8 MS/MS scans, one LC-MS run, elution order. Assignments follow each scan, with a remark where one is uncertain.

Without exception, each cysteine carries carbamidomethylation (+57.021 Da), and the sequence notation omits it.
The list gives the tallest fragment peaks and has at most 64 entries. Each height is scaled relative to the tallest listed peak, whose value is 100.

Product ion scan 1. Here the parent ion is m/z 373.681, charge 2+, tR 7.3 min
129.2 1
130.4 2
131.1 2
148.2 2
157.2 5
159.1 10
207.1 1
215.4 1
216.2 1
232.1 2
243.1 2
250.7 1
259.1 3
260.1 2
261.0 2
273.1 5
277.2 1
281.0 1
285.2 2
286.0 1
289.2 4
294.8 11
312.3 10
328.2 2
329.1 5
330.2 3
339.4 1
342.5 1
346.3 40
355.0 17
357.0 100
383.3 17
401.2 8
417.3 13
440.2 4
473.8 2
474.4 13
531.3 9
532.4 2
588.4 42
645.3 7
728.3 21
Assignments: y2+ +GR at 232.1, y3+ +G at 289.2, y4+ +Q at 417.3, y5+ +G at 474.4, b3+ +QGS at 273.1, y1-H2O+ at 157.2, b4-H2O+ at 312.3, b5-H2O+ at 440.2
Ranking:
- QGSGQGGR 0.85
- another sequence or form 0.15

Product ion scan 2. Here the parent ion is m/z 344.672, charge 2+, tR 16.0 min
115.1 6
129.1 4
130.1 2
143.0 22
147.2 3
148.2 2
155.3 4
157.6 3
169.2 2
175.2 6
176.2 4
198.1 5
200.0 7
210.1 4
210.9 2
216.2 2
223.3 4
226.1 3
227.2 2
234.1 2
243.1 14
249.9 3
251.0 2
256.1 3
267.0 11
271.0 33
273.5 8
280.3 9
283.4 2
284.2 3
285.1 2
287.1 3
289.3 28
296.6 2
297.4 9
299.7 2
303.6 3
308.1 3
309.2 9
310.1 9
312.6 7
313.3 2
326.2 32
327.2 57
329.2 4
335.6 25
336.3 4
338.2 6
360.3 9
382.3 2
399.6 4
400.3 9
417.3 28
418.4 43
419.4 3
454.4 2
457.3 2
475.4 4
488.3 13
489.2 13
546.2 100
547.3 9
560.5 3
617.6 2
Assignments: y1+ +R at 175.2, y3+ +GG at 289.3, y4+ +E at 418.4, y6+ +GA at 546.2, y6++ at 273.5, y7++ +A at 309.2, b2+ +AA at 143.0, b3+ +G at 200.0, b4+ +A at 271.0, b5+ +E at 400.3, b6+ +G at 457.3, a2+ at 115.1, a4+ at 243.1, parent-H2O++ at 335.6, y4+ M+1 at 419.4, y6+ M+1 at 547.3
Ranking:
- AAGAEGGR 0.99

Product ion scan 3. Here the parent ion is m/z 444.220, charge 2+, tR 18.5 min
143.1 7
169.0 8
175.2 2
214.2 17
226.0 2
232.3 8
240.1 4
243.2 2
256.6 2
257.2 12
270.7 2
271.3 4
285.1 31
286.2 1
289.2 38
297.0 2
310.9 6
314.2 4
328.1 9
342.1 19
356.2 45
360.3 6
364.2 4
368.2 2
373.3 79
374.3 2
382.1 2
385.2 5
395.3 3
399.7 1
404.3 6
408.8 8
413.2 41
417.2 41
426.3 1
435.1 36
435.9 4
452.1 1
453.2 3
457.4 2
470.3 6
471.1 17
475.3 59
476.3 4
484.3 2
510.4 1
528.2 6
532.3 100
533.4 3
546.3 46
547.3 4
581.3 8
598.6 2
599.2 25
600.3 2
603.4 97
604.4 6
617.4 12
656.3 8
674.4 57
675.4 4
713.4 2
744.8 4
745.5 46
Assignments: y1+ +R at 175.2, y2+ +G at 232.3, y3+ +G at 289.2, y4+ +A at 360.3, y5+ +G at 417.2, y6+ +D at 532.3, y7+ +A at 603.4, y8+ +A at 674.4, y9+ +A at 745.5, y9++ at 373.3, y10++ +A at 408.8, b2+ +AA at 143.1, b3+ +A at 214.2, b4+ +A at 285.1, b5+ +A at 356.2, b6+ +D at 471.1, b7+ +G at 528.2, b8+ +A at 599.2, b9+ +G at 656.3, b10+ +G at 713.4, y3-H2O+ at 271.3, b6-H2O+ at 453.2, b8-H2O+ at 581.3, a4+ at 257.2, parent-H2O++ at 435.1, y6+ M+1 at 533.4, b8+ M+1 at 600.3, y7+ M+1 at 604.4, y8+ M+1 at 675.4
Ranking:
- AAAAADGAGGR 0.99

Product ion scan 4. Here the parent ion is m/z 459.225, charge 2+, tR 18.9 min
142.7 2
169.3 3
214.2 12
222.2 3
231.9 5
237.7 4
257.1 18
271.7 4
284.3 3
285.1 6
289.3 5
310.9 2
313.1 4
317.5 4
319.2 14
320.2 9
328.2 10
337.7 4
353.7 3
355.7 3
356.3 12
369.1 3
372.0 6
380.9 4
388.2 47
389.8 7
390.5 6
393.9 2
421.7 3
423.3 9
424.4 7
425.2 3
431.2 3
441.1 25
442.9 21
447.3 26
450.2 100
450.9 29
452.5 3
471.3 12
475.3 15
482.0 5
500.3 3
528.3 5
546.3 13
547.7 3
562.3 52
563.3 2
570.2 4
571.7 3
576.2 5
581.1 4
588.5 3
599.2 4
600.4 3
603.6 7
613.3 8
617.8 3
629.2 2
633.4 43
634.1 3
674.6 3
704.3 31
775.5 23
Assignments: y3+ +GGR at 289.3, y5+ +GE at 475.3, y6+ +S at 562.3, y7+ +A at 633.4, y8+ +A at 704.3, y9+ +A at 775.5, y9++ at 388.2, b3+ +AAA at 214.2, b5+ +AA at 356.3, b7+ +SG at 500.3, a5+ at 328.2, parent-H2O++ at 450.2, y6+ M+1 at 563.3
Ranking:
- AAAAASGEGGR 0.99

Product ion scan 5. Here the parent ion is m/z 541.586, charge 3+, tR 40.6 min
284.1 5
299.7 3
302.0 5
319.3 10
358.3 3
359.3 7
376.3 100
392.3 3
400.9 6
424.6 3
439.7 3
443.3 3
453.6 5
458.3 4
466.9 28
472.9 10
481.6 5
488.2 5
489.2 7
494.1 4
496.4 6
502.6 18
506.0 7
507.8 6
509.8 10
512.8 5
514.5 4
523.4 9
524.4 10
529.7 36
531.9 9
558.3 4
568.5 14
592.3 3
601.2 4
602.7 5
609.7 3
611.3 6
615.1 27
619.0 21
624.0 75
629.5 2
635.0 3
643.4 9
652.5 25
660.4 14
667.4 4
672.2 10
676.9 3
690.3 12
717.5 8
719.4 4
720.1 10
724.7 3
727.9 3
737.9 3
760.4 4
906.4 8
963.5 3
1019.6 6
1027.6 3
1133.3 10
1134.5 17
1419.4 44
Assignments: y3+ +GSR at 319.3, y4+ +G at 376.3, y5+ +L at 489.2, y8+ +GGG at 660.4, y9+ +G at 717.5, y12++ +AN[+0.9840]T at 502.6, y13++ +M at 568.5, y16++ +SES at 720.1, b5+ at 488.2, b7+ +MA at 690.3, b9+ +N[+0.9840]T at 906.4, b10+ +G at 963.5, b13+ +GGG at 1134.5, b14++ +L at 624.0, y4-H2O+ at 358.3, y8-NH3+ at 643.4, b6-H2O+ at 601.2, b7-H2O+ or b16-H2O++ at 672.2
Ranking:
- AISESMAN[+0.9840]TGGGGLGGSR 0.98

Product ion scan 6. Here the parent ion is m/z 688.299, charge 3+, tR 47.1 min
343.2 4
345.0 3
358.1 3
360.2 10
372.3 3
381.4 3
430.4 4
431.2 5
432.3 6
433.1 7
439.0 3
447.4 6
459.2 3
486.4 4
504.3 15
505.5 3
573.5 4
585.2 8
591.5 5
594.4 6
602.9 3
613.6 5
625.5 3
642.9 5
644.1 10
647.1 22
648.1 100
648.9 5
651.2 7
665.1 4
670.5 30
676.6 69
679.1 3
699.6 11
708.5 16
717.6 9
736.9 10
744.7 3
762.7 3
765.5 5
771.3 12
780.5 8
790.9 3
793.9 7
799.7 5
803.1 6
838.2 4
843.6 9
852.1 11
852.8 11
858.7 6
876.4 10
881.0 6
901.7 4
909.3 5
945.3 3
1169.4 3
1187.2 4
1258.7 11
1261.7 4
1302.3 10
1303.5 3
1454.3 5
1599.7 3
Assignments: y4+ at 360.2, y6+ +GS at 504.3, y8+ +GS at 648.1, y10+ +DL at 876.4, y14++ at 602.9, y15+ +G at 1261.7, y17++ +N[+0.9840]G at 717.6, y19++ +GN at 803.1, b3+ +GWN at 358.1, b4+ +T at 459.2, b14+ at 1302.3, b16++ +LG at 736.9, b17++ +S at 780.5, b19++ +GS at 852.1, b20++ +G at 881.0, y4-NH3+ at 343.2, b13-H2O+ at 1169.4, b14-H2O++ at 642.9, b15-H2O++ at 699.6, b17-H2O++ at 771.3, b19-H2O++ at 843.6, b15++ or y17-H2O++ at 708.5, y8+ M+1 at 648.9
Ranking:
- GWNTGNN[+0.9840]GGGN[+0.9840]GVDLGSGSGGAR 0.85
- GWNTGN[+0.9840]NGGGN[+0.9840]GVDLGSGSGGAR 0.10

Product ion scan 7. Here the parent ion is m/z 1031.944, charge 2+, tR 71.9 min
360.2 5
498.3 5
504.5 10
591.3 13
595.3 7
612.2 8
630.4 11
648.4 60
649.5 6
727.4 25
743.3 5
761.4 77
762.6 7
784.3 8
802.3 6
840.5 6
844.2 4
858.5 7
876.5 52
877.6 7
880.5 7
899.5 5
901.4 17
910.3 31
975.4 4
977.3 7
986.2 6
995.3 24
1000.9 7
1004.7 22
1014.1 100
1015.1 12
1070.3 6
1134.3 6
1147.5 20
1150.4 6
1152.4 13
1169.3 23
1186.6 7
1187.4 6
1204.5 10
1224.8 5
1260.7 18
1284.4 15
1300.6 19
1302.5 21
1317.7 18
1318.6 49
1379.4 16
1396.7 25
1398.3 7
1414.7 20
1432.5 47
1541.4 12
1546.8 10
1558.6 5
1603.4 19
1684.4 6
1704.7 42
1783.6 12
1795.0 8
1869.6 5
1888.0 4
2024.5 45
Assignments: y4+ at 360.2, y6+ +GS at 504.5, y7+ +S at 591.3, y8+ +G at 648.4, y9+ +L at 761.4, y10+ +D at 876.5, y11+ +V at 975.4, y13+ +N[+0.9840]G at 1147.5, y14+ +G at 1204.5, y16+ +GG at 1318.6, y17+ +N at 1432.5, y18+ +N at 1546.8, y20+ +TG at 1704.7, y21++ +N[+0.9840] at 910.3, b8+ at 802.3, b14+ at 1302.5, y8-H2O+ at 630.4, y9-H2O+ at 743.3, y10-H2O+ at 858.5, y14-H2O+ at 1186.6, y16-H2O+ at 1300.6, y17-H2O+ at 1414.7, y21-H2O++ at 901.4, b7-H2O+ at 727.4, b8-H2O+ at 784.3, b10-NH3+ at 899.5, b12-H2O+ at 1070.3, b13-H2O+ at 1169.3, b14-H2O+ at 1284.4, b17-H2O+ at 1541.4, y8+ M+1 at 649.5, y9+ M+1 at 762.6, y10+ M+1 at 877.6
Ranking:
- GWN[+0.9840]TGNNGGGN[+0.9840]GVDLGSGSGGAR 0.65
- GWNTGNN[+0.9840]GGGN[+0.9840]GVDLGSGSGGAR 0.20
- GWNTGN[+0.9840]NGGGN[+0.9840]GVDLGSGSGGAR 0.10

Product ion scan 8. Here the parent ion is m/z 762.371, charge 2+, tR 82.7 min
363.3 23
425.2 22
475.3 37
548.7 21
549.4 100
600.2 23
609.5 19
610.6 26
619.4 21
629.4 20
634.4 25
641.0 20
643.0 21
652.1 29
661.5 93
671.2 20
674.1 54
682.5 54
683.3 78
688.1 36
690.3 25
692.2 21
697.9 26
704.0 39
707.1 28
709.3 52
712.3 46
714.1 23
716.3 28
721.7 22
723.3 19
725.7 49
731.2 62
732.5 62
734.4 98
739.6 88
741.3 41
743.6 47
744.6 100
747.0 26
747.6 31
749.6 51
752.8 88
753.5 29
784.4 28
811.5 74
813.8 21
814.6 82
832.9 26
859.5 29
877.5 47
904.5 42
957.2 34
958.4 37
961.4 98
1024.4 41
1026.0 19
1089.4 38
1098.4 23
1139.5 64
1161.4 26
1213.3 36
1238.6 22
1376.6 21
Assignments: y3+ +TSR at 363.3, y5+ +GE at 549.4, y8+ +NTI at 877.5, y9+ +F at 1024.4, y10+ +D at 1139.5, y11+ +V at 1238.6, b11+ at 1161.4, y8-H2O+ at 859.5, b6-H2O+ at 629.4, a6+ at 619.4, parent-H2O++ at 753.5
Ranking:
- VGEVDFNTIGETSR 0.90

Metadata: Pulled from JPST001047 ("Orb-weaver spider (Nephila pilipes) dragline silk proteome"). Taxonomy: Nephila pilipes. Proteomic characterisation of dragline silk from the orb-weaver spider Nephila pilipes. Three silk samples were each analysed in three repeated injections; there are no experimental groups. Sample details: material: dragline silk. Digestion: trypsin. The mass spectrometer was LTQ Orbitrap. Fragments were measured at unit resolution, so match them within 0.5 m/z.